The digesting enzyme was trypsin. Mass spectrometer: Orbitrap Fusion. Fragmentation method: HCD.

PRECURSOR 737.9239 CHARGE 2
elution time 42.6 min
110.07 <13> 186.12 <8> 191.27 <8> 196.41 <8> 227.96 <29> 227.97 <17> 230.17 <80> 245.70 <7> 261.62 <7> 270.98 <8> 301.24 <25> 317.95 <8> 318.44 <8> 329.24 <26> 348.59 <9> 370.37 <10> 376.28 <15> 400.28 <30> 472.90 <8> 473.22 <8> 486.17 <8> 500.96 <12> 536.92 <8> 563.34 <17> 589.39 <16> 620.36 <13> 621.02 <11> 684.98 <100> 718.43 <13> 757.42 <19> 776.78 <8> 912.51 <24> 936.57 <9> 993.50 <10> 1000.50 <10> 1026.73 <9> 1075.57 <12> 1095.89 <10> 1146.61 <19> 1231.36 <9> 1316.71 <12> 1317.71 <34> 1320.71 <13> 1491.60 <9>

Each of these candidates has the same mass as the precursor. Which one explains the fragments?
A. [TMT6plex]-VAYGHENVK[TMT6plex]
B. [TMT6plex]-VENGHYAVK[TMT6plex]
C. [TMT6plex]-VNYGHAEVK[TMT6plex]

Best fit: A
Matched b and y ions stand at 12 for A, 4 for B and 4 for C.

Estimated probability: 99%
Peak annotations: 230.17 is intact tag | 400.28 is b2 | 329.24 is b1 | 301.24 is a1 | 912.51 is y6 | 1146.61 is y8 | 757.42 is b5 | 563.34 is b3 | 589.39 is y3 | 376.28 is y1 | 110.07 is immonium H | 718.43 is y4 | 620.36 is b4 | 1075.57 is y7 | 1000.50 is b7